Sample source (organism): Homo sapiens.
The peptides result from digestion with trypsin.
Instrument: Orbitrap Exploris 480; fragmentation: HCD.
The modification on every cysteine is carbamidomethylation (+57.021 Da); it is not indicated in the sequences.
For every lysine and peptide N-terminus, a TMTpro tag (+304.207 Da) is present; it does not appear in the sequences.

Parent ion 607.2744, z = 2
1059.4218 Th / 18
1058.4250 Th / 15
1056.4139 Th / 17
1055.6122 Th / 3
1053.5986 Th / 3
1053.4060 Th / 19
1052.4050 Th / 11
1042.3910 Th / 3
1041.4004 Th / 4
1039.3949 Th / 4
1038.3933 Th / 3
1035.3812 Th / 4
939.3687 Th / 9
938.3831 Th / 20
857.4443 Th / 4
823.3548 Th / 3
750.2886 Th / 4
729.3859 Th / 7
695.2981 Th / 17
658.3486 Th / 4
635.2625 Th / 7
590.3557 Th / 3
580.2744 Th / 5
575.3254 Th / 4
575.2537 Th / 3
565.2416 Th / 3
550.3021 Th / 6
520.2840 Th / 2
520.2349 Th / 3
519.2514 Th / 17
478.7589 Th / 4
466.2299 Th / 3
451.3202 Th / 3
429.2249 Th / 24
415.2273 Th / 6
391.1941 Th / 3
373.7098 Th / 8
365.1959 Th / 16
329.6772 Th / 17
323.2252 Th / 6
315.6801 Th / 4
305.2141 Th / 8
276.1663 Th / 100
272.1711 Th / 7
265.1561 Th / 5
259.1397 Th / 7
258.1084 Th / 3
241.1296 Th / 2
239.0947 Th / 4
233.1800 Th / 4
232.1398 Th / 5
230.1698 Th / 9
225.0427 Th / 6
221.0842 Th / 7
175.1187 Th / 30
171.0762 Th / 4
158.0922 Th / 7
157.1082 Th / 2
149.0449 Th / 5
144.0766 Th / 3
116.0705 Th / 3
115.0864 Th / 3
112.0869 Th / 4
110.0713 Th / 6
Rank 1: CN(deam)DQDTR
Certainty: probable, 95%
Calculated monoisotopic mass: 1212.5366 Da
Mass error: -1.9 ppm
Cleavages seen: 5 of 6
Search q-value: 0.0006
Organism: Homo sapiens
Observed mass: 1212.534 Da
Residues whose order the peaks leave open: C1-N2
Interpreted peaks: 112.0869 = R-17 immonium, 157.1082 = y1-18, 158.0922 = y1-17, 175.1187 = y1, 259.1397 = y2-17, 276.1663 = y2, 305.2141 = tag ion, 391.1941 = y3, 519.2514 = y4, 580.2744 = b2, 695.2981 = b3, 823.3548 = b4, 938.3831 = b5